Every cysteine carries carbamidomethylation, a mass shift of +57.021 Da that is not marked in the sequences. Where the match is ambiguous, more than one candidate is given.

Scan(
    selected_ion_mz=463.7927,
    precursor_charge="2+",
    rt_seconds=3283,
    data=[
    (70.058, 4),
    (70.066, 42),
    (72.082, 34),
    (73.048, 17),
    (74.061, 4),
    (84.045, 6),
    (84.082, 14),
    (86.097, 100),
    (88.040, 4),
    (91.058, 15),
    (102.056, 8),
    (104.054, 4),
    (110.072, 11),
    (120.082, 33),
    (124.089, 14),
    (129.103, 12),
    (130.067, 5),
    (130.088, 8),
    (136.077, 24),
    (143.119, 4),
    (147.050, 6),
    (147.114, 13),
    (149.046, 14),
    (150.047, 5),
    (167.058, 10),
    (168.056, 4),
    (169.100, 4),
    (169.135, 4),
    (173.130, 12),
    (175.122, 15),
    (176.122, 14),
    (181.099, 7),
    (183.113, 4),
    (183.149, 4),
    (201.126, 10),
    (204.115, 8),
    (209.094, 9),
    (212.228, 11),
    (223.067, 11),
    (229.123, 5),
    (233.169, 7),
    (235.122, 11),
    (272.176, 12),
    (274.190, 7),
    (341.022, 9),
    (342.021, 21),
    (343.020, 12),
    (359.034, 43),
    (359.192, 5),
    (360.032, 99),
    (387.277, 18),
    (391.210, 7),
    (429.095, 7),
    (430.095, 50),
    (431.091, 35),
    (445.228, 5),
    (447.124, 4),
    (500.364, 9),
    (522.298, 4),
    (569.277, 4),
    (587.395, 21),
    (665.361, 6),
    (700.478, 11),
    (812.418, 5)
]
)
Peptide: EPLSILVR [good, 95%]
Modifications: none; Elemental formula: C42H75N11O12; Mass error: +12.1 ppm; Cleavages seen: 6 of 7; Protein: Ubiquitin-like protein ISG15 (ISG15, P05161); Residues: 80-87; Taxon: Homo sapiens; Neutral mass: 925.571 Da; Specificity: one end was not made by the enzyme
Peaks accounted for:
mz,ion
86.097,L/I immonium
70.066,P immonium
72.082,V immonium
587.395,y5
387.277,y3
175.122,y1
700.478,y6
500.364,y4
209.094,b2-H2O
102.056,a1
274.190,y2
84.045,E-H2O immonium
522.298,b5-H2O

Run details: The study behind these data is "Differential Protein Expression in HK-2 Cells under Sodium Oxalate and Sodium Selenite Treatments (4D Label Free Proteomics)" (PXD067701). Sampled organism(s): Homo sapiens. Experimental condition: strain: HK-2; material: cells. The protease used was trypsin. Instrument: Q Exactive (fragmentation by HCD).